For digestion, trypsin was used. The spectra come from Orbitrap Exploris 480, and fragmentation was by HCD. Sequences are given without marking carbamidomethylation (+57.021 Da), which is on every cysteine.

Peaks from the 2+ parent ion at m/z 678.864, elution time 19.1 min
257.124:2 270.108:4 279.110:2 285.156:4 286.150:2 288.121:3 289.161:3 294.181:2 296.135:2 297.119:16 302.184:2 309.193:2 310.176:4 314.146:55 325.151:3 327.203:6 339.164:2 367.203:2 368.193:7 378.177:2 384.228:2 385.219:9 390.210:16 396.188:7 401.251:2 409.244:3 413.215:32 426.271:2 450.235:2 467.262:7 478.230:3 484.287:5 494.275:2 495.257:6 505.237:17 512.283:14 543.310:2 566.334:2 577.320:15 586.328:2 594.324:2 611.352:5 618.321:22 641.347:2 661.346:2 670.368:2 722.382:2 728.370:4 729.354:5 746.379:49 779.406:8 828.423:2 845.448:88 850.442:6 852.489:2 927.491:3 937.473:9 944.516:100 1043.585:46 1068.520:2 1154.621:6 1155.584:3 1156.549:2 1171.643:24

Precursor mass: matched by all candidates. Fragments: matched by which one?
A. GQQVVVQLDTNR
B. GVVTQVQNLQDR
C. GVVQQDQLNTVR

Best fit: A
b and y ions matched to peaks: 15 for A, 0 for B and 3 for C.

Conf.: high, 99%
Fragment annotation:
289.161: y2
390.210: y3
505.237: y4
618.321: y5
746.379: y6
845.448: y7
944.516: y8
1043.585: y9
1171.643: y10
586.328: y10^2
314.146: b3
413.215: b4
512.283: b5
611.352: b6
852.489: b8
728.370: y6-18
729.354: y6-17
828.423: y7-17
927.491: y8-17
1154.621: y10-17
577.320: y10-18^2
641.347: y11-18^2
296.135: b3-18
297.119: b3-17
396.188: b4-17
494.275: b5-18
495.257: b5-17
594.324: b6-17
722.382: b7-17
286.150: a3
385.219: a4
484.287: a5
257.124: internal QQ
327.203: internal QVV
426.271: internal QVVV